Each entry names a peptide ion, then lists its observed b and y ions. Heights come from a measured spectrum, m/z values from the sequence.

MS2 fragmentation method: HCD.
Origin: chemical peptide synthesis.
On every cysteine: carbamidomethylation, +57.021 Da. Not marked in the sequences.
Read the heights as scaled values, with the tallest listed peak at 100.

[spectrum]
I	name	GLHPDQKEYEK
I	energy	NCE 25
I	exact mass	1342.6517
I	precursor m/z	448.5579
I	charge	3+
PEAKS
147.113 [20] y1
171.113 [6] b2
276.155 [4] y2
308.172 [49] b3
348.682 [5] y5^2
412.711 [43] y6^2
439.219 [13] y3
453.227 [5] b8^2
470.225 [2] y7^2
518.751 [100] y8^2
520.251 [70] b5
534.759 [4] b9^2
568.261 [21] y4
587.280 [45] y9^2
599.280 [10] b10^2
648.310 [10] b6
696.356 [4] y5
776.405 [2] b7
824.415 [2] y6
905.448 [1] b8
939.442 [3] y7
1036.495 [2] y8

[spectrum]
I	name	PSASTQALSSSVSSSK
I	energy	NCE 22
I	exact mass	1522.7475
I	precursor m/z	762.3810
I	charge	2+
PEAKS
185.092 [9] b2
234.145 [8] y2
256.129 [7] b3
321.177 [8] y3
343.161 [22] b4
408.209 [37] y4
444.209 [20] b5
507.277 [6] y5
572.267 [32] b6
594.309 [19] y6
643.305 [47] b7
670.339 [15] y14^2
681.341 [43] y7
713.855 [16] y15^2
756.389 [74] b8
768.373 [100] y8
843.421 [27] b9
881.457 [61] y9
952.495 [81] y10
1080.553 [52] y11
1116.553 [8] b12
1181.601 [26] y12
1268.633 [36] y13
1426.702 [7] y15

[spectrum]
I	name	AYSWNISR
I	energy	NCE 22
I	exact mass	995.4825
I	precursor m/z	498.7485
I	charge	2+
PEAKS
175.119 [2] y1
235.108 [45] b2
262.151 [11] y2
322.140 [11] b3
338.182 [2] y5^2
375.235 [6] y3
381.698 [16] y6^2
463.230 [11] y7^2
489.278 [25] y4
508.219 [1] b4
622.262 [1] b5
675.357 [21] y5
735.346 [1] b6
762.389 [100] y6
822.378 [1] b7
925.453 [2] y7

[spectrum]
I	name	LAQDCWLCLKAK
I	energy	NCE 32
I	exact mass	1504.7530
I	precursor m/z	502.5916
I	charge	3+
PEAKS
147.113 [21] y1
185.128 [46] b2
218.150 [44] y2
310.183 [11] y5^2
313.187 [5] b3
346.245 [36] y3
366.725 [9] y6^2
428.214 [4] b4
459.329 [31] y4
459.765 [9] y7^2
539.780 [30] y8^2
588.245 [7] b5
597.294 [34] y9^2
619.360 [100] y5
661.323 [29] y10^2
680.331 [3] b11^2
696.842 [70] y11^2
732.444 [67] y6
774.324 [5] b6
918.523 [30] y7
1078.554 [19] y8
1193.581 [29] y9

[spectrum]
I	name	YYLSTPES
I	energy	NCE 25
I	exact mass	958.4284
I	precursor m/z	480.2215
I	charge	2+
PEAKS
106.050 [92] y1
235.092 [11] y2
327.134 [100] b2
332.145 [55] y3
440.218 [24] b3
628.298 [28] b5
854.393 [8] b7

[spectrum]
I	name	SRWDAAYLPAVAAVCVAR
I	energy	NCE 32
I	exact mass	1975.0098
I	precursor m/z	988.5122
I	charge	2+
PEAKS
175.119 [49] y1
244.140 [20] b2
430.220 [9] b3
545.247 [86] b4
566.283 [12] b10^2
615.817 [12] b11^2
651.336 [16] b12^2
675.361 [6] y6
686.854 [6] b13^2
746.398 [8] y7
850.384 [19] b7
916.503 [8] y9
963.468 [41] b8
1013.556 [100] y10
1126.640 [24] y11
1131.558 [11] b10
1230.627 [13] b11
1289.703 [22] y12
1301.664 [8] b12
1360.741 [20] y13
1372.701 [8] b13
1431.778 [67] y14
1471.769 [9] b14
1546.805 [6] y15
1732.884 [11] y16
1801.905 [9] b17

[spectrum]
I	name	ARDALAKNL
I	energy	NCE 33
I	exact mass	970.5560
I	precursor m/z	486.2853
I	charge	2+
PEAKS
132.102 [5] y1
246.145 [23] y2
264.150 [1] b5^2
299.669 [1] b6^2
343.172 [8] b3
363.716 [6] b7^2
372.716 [2] y7^2
374.240 [8] y3
414.210 [8] b4
420.738 [59] b8^2
445.277 [2] y4
450.767 [1] y8^2
527.294 [39] b5
598.331 [100] b6
629.398 [1] y6
726.426 [97] b7
744.425 [1] y7
840.469 [2] b8

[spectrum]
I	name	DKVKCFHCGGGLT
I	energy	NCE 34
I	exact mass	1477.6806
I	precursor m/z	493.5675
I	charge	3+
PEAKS
120.066 [100] y1
233.150 [2] y2
244.129 [19] b2
343.198 [13] b3
404.214 [1] y5
458.229 [3] b7^2
538.244 [4] b8^2
566.755 [3] b9^2
595.266 [5] b10^2
623.776 [38] b11^2
631.323 [2] b5
680.318 [10] b12^2
778.392 [2] b6
915.451 [3] b7

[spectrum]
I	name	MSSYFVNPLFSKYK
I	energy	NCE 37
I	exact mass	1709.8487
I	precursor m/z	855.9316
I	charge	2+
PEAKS
147.113 [17] y1
219.080 [46] b2
306.112 [35] b3
310.176 [43] y2
438.271 [32] y3
469.175 [6] b4
525.303 [59] y4
616.244 [4] b5
672.372 [48] y5
785.456 [11] y6
882.508 [100] y7
996.551 [40] y8
1095.620 [28] y9
1242.688 [20] y10

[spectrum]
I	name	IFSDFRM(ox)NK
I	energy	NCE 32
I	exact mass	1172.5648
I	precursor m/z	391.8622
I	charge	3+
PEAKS
131.081 [4] y2^2
147.113 [37] y1
261.156 [23] y2
261.160 [23] b2
356.184 [100] y5^2
408.191 [9] y3
413.697 [16] y6^2
457.213 [74] y7^2
457.215 [74] b7^2
463.219 [6] b4
530.748 [54] y8^2
564.292 [8] y4
711.361 [34] y5
826.388 [29] y6
913.420 [30] y7
913.424 [30] b7

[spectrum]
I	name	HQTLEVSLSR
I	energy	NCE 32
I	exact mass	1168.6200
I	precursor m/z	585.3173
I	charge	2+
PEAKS
175.119 [9] y1
262.151 [3] y2
266.125 [62] b2
367.172 [7] b3
375.235 [2] y3
462.267 [13] y4
480.257 [2] b4
498.261 [1] b9^2
516.788 [2] y9^2
561.336 [18] y5
609.299 [3] b5
690.378 [16] y6
708.367 [2] b6
795.400 [2] b7
803.462 [22] y7
904.510 [100] y8
995.516 [1] b9
1032.568 [47] y9